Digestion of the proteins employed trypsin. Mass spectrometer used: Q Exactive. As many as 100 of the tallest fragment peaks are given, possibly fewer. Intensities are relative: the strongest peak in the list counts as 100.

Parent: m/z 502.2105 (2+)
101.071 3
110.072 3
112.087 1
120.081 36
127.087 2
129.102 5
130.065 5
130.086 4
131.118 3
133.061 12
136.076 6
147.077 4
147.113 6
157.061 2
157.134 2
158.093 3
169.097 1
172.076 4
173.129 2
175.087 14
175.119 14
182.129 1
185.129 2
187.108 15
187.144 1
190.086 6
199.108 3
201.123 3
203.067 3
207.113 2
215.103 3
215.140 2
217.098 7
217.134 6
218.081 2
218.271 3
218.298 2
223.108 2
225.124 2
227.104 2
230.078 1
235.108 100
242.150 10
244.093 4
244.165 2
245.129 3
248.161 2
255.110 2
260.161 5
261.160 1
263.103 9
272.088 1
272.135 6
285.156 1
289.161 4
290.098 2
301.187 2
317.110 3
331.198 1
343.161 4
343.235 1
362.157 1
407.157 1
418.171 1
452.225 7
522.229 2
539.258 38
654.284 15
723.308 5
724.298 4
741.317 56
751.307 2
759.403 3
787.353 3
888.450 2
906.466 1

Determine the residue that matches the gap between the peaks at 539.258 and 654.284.
The gap equals 115.026 and corresponds to aspartate (D), which has a residue mass of 115.027.

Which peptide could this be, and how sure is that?
DFSDSYNR (99%)

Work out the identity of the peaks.
235.108: a2; 741.317: y6; 539.258: y4; 120.081: immonium F; 654.284: y5; 175.119: y1; 263.103: b2; 452.225: y3; 272.135: y2-NH3; 136.076: immonium Y; 723.308: y6-H2O; 289.161: y2; 158.093: y1-NH3; 203.067: SD internal; 522.229: y4-NH3; 290.098: SDS internal; 112.087: immonium R-NH3; 362.157: y6-H2O++; 272.088: SDS-H2O internal

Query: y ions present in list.
y1, y2, y3, y4, y5 and y6.

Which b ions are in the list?
b2.

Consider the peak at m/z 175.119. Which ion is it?
m/z 175.119 = y1; the last residue (R), charge 1+.

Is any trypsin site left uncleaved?
Zero.